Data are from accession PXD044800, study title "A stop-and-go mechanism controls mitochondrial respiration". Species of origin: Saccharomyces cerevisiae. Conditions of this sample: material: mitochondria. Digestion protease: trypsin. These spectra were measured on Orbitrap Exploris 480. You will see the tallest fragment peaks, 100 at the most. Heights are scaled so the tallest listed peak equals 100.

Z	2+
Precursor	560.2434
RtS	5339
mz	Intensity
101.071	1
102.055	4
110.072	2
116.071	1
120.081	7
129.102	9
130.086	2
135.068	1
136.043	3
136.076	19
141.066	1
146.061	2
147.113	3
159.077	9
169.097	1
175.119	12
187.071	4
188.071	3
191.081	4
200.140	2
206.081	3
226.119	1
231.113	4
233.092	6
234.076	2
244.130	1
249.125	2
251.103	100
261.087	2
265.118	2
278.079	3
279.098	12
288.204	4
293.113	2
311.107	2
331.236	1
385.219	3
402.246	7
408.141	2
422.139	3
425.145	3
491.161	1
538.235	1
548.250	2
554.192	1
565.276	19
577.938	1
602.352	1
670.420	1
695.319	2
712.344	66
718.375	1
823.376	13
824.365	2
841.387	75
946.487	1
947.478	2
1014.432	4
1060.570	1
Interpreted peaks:
  175.119 y1
  288.204 y2
  402.246 y3
  565.276 y4
  712.344 y5
  841.387 y6
  279.098 b2
  408.141 b3
  385.219 y3-NH3
  548.250 y4-NH3
  695.319 y5-NH3
  823.376 y6-H2O
  824.365 y6-NH3
  261.087 b2-H2O
  251.103 a2
  265.118 int. YE-CO
  278.079 int. M(diox)N
  293.113 int. YE
  311.107 int. FM(diox)
  538.235 int. FM(diox)NI
  554.192 int. EFM(diox)N
  102.055 immonium E
  120.081 immonium F
  136.076 immonium Y
Shortlist:
* DYEFM(diox)NIR (high, 90%)
Elemental formula: C48H70N12O17S
Explained intensity: 81%
Bond coverage: 6 of 7
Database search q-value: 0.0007
Protein: Cytochrome c oxidase subunit 13, mitochondrial (COX13, P32799)
Residues: 95-102
Organism: Saccharomyces cerevisiae
Observed mass: 1118.472 Da